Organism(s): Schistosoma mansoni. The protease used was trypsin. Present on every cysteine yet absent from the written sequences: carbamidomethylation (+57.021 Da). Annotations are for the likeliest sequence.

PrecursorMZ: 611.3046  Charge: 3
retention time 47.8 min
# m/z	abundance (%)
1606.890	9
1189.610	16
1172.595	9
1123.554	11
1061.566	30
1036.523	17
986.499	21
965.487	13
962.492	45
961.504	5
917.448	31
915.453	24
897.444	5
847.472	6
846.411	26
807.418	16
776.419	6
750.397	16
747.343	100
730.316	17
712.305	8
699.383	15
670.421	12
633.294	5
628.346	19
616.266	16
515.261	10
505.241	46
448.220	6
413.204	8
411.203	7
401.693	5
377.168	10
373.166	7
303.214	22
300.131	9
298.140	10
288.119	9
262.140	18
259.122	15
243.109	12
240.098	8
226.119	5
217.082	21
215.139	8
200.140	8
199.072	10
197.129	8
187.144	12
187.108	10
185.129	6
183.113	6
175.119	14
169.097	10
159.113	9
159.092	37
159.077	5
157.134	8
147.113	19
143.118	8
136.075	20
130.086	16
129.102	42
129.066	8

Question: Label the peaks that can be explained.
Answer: 147.113 [y1 +K]; 262.140 [y2 +D]; 448.220 [y3 +W]; 505.241 [y4 +G]; 633.294 [y5 +Q]; 747.343 [y6 +N]; 846.411 [y7 +V]; 917.448 [y8 +A]; 200.140 [b2 +AK]; 515.261 [b4 +EW]; 628.346 [b5 +L]; 699.383 [b6 +A]; 915.453 [b8 +SE]; 986.499 [b9 +A]; 129.102 [y1-H2O]; 130.086 [y1-NH3]; 730.316 [y6-NH3]; 183.113 [b2-NH3]; 897.444 [b8-H2O]; 157.134 [internal LA-CO]; 159.077 [internal AS]; 185.129 [internal LA]; 199.072 [internal SE-H2O]; 217.082 [internal SE]; 243.109 [internal NQ]; 288.119 [internal ASE]; 300.131 [internal NQG]; 159.092 [W immonium]

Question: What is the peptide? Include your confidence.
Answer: AKEWLASEAVNQGWDK
Est. probability: 99%

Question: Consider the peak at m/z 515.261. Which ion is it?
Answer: m/z 515.261, ion b4, the first 4 residues (AKEW), charge 1+.